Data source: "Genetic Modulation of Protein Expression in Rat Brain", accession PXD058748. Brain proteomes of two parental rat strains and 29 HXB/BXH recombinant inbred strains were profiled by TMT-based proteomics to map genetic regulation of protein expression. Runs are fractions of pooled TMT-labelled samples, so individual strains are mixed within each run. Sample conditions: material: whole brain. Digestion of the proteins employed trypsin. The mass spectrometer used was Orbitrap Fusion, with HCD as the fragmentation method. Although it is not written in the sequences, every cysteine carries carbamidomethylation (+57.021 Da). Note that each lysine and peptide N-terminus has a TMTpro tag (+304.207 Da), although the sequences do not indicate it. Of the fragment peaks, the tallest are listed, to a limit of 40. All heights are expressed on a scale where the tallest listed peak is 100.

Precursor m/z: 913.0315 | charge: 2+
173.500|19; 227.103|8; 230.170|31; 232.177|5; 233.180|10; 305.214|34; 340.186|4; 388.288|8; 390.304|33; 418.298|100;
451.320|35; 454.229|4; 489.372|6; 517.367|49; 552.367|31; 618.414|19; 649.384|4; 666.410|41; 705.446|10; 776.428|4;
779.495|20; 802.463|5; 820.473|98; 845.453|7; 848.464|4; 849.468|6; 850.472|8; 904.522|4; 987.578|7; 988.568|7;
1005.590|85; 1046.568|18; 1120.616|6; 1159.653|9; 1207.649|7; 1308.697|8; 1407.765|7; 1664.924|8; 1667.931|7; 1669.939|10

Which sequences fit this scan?
LVTSDPEINTK, 99%

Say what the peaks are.
227.103 internal-PE
305.214 cleaved tag
340.186 internal-PEI
390.304 a1
418.298 b1
451.320 y1
454.229 internal-PEIN
489.372 a2
517.367 b2
552.367 y2
618.414 b3
649.384 y3-NH3
666.410 y3
705.446 b4
779.495 y4
802.463 b5-H2O
820.473 b5
904.522 precursor-NH3++
987.578 y6-H2O
988.568 y6-NH3
1005.590 y6
1046.568 b7
1120.616 y7
1159.653 b8
1207.649 y8
1308.697 y9
1407.765 y10

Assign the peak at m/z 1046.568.
At m/z 1046.568: b7, corresponding to the first 7 residues (LVTSDPE), charge 1+.